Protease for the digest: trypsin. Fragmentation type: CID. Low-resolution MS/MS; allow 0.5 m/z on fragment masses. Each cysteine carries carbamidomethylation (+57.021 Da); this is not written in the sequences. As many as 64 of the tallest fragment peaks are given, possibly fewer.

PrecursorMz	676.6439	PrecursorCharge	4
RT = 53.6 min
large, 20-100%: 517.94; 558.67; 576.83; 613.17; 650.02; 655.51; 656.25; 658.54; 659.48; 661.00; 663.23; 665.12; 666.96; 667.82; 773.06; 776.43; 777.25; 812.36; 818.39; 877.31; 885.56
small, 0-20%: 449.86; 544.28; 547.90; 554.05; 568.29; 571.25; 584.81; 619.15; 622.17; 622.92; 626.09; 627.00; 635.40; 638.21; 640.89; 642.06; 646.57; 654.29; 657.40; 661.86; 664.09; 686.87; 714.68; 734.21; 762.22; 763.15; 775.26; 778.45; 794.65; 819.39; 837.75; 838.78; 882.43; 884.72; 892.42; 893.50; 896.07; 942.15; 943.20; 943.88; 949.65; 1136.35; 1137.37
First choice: SKRPIPISTTAPPIQSPLPVIPHQ[Deamidated]K
Match probability: 25%
Could also be: SKRPIPISTTAPPIQ[Deamidated]SPLPVIPHQK (20%); something unlisted (55%)
The peaks do not settle the modification site.
Neutral mass: 2702.546 Da
Marked peaks, taking the likeliest candidate:
517.94 → y14+++
576.83 → b11++
665.12 → b13-H2O++
776.43 → y14++
794.65 → b15++
943.20 → b18++